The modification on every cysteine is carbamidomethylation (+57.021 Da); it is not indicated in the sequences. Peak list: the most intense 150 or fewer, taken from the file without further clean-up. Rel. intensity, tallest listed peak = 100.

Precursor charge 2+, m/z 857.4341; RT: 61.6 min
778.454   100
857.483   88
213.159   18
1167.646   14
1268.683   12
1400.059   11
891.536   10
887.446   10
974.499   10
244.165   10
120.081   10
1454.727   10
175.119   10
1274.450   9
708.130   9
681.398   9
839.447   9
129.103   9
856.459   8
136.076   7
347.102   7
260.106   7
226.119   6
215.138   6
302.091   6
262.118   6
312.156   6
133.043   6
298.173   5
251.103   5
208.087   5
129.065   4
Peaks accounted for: 120.081: imm(F) | 129.065: internal GA | 133.043: imm(C(cam)) | 175.119: y1 | 226.119: internal PGA | 260.106: b2 | 347.102: internal CGE | 681.398: y7 | 778.454: y8 | 891.536: y9 | 1167.646: y11 | 1268.683: y12
ID: VCGETFELPPALPGAR
Probability: 90%
Alternative assignments: none
PTMs: only the fixed ones | Calculated mass: 1712.8556 Da | Precursor mass error: -1.1 ppm | Matched intensity: 44% | Backbone bonds with an ion: 7 of 15 | Protein: Cytochrome P450 9e2 (410492, A0A7M7GTV9) | Position in protein: 377-392 | Neutral mass: 1712.854 Da

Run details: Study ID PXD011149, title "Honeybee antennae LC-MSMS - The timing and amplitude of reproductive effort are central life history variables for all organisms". Sample species: Apis mellifera. Nurse bee antennae homogenized in liquid nitrogen, urea/thiourea/CHAPS lysis, trypsin digestion, high pH reversed-phase fractionation into 7 fractions; nano-LC-MS/MS on Q Exactive HF with EASY-nLC 1200; label-free quantification in PEAKS. The digest was prepared with trypsin.